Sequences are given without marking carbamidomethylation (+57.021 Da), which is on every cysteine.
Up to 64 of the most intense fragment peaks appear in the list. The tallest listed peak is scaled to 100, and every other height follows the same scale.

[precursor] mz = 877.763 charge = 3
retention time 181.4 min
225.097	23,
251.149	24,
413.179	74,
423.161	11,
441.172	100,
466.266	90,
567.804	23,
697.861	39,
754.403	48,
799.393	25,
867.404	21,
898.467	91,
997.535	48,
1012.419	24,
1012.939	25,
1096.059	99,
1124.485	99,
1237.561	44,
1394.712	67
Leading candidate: TDSHPTIDAADLPYHVVAFDYGVK
Confidence: 90%
Competing matches: nothing close
PTMs: none; Chemical formula: C120H175N29O38; Calculated mass: 2630.2653 Da; Explained intensity: 93%; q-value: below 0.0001; Species: Pseudomonas putida; Neutral mass: 2630.267 Da; Residues the ladder does not order: T1-H4, P5-D11, P13-Y14, A18-D20, Y21-K24
Ion assignments: SH internal = 225.097; a4 = 413.179; b4-H2O = 423.161; b4 = 441.172; y4 = 466.266; y10++ = 567.804; y12++ = 697.861; y13++ = 754.403; y7 = 799.393; b16++ = 867.404; y8 = 898.467; y9 = 997.535; y20++ = 1096.059; b11 = 1124.485; b12 = 1237.561; y12 = 1394.712

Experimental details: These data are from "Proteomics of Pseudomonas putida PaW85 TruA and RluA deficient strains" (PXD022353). The origin of the sample is Pseudomonas putida KT2440. The study asks how loss of the tRNA pseudouridine synthases TruA or RluA changes the proteome of Pseudomonas putida, in relation to an elevated mutation frequency. Wild-type, truA deletion and rluA deletion strains were grown in three independent cultures each to mid-log phase and compared by label-free whole-cell proteomics. Experimental condition: strain: PaW85 (KT2440 isogenic); material: whole cells; genotype: wild type; medium: M9 glucose + casamino acids; time: mid-log phase. Protein cleavage by trypsin. Data were collected on LTQ Orbitrap XL.